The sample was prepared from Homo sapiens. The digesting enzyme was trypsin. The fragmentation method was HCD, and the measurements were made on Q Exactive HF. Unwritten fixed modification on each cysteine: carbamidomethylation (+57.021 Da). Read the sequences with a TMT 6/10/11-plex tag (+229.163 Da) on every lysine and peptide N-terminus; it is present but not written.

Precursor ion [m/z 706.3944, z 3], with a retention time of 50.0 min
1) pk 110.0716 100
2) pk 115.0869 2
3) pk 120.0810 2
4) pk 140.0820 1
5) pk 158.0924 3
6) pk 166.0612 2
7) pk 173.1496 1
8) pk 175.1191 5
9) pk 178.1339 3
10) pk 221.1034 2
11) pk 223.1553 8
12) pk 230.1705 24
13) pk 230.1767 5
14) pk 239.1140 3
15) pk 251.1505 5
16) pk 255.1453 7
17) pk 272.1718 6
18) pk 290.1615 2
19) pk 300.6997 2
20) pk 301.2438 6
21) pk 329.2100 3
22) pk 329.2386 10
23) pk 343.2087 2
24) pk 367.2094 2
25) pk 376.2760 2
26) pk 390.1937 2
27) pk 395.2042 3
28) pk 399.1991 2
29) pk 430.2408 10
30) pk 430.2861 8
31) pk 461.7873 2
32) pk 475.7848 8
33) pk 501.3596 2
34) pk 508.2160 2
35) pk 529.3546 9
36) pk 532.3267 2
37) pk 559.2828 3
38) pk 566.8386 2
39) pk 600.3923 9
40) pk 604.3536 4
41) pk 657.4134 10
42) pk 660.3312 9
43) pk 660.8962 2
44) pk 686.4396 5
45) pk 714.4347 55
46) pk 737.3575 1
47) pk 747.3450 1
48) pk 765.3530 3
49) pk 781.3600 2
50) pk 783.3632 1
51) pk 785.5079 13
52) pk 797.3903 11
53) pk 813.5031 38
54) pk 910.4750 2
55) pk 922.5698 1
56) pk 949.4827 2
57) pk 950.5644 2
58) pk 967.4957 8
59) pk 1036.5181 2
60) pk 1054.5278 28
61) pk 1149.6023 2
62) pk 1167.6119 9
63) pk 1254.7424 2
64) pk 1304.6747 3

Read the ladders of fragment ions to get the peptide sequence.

Precursor m/z 706.3944, charge 3+, neutral mass 2116.161 Da.

Starting from water plus a proton (19.018), the y series reads from the C-terminus:
y1 175.1191: +156.1013 = R
y2 272.1718: +97.0527 = P
y3 343.2087: +71.0369 = A
y4 430.2408: +87.0321 = S
y5 559.2828: +129.0420 = E
y6 660.3312: +101.0484 = T
y7 797.3903: +137.0591 = H
y8 910.4750: +113.0847 = L/I
y9 967.4957: +57.0207 = G
y10 1054.5278: +87.0321 = S
y11 1167.6119: +113.0841 = L/I
y12 1304.6747: +137.0628 = H
MH+ minus the last y ion: 812.49 = unidentified residues

From a start of one proton (1.007), the b ions read from the N-terminal end:
b1 329.2386: +328.2313 = V with the terminal +229.16
b2 430.2861: +101.0475 = T
b3 529.3546: +99.0685 = V
b4 600.3923: +71.0377 = A
b5 657.4134: +57.0211 = G
b6 714.4347: +57.0213 = G
b7 813.5031: +99.0684 = V
b8 950.5644: +137.0613 = H

This spectrum was matched to VTVAGGVHISGLHTESAPR, which has a computed mass of 2116.159 Da. The masses do not tell L from I, so that choice is not read from the ladders.

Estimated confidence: 99%
Ion assignments:
| m/z | ion |
|---|---|
| 175.1191 | y1 +R |
| 272.1718 | y2 +P |
| 343.2087 | y3 +A |
| 430.2408 | y4 +S |
| 559.2828 | y5 +E |
| 660.3312 | y6 +T |
| 797.3903 | y7 +H |
| 399.1991 | y7++ |
| 910.4750 | y8 +L |
| 967.4957 | y9 +G |
| 1054.5278 | y10 +S |
| 1167.6119 | y11 +I |
| 1304.6747 | y12 +H |
| 329.2386 | b1 +V |
| 430.2861 | b2 +T |
| 529.3546 | b3 +V |
| 600.3923 | b4 +A |
| 657.4134 | b5 +G |
| 714.4347 | b6 +G |
| 813.5031 | b7 +V |
| 950.5644 | b8 +H |
| 475.7848 | b8++ |
| 532.3267 | b9++ +I |
| 604.3536 | b11++ +SG |
| 660.8962 | b12++ +L |
| 158.0924 | y1-NH3 |
| 255.1453 | y2-NH3 |
| 390.1937 | y7-H2O++ |
| 949.4827 | y9-H2O |
| 1036.5181 | y10-H2O |
| 1149.6023 | y11-H2O |
| 566.8386 | b10-H2O++ |
| 301.2438 | a1 |
| 501.3596 | a3 |
| 686.4396 | a6 |
| 785.5079 | a7 |
| 922.5698 | a8 |
| 221.1034 | int HT-H2O |
| 223.1553 | int HI-CO |
| 239.1140 | int HT |
| 251.1505 | int HI |
| 395.2042 | int HISG |
| 110.0716 | imm H |
| 230.1705 | whole tag |